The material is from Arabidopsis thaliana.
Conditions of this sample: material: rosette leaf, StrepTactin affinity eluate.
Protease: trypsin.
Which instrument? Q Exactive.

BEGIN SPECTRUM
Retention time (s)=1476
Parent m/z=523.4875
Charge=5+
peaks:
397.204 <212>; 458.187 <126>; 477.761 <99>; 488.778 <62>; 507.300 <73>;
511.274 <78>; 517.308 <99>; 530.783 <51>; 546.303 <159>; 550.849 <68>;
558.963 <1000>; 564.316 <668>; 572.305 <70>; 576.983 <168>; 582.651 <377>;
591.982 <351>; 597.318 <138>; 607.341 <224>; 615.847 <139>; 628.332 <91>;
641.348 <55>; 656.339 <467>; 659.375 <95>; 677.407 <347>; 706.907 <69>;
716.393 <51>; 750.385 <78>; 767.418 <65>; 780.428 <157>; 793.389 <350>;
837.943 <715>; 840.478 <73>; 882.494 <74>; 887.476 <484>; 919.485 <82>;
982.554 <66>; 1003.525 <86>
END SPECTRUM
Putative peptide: RGEDVVHPLKVSLEDVYLGTMKK
Confidence: 0.99
Modifications: none; Calculated mass: 2612.3996 Da; Intensity explained: 75%; Bonds covered: 11 of 22; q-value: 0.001; Precursor neutral mass: 2612.401 Da
Assignments:
- 507.300: y4
- 564.316: y5
- 677.407: y6
- 840.478: y7
- 656.339: b6
- 793.389: b7
- 397.204: b7^2+
- 1003.525: b9
- 615.847: b11^2+
- 659.375: b12^2+
- 780.428: b14^2+
- 837.943: b15^2+
- 558.963: b15^3+
- 887.476: b16^2+
- 591.982: b16^3+
- 546.303: y5-H2O
- 607.341: b11-NH3^2+
- 706.907: b13-H2O^2+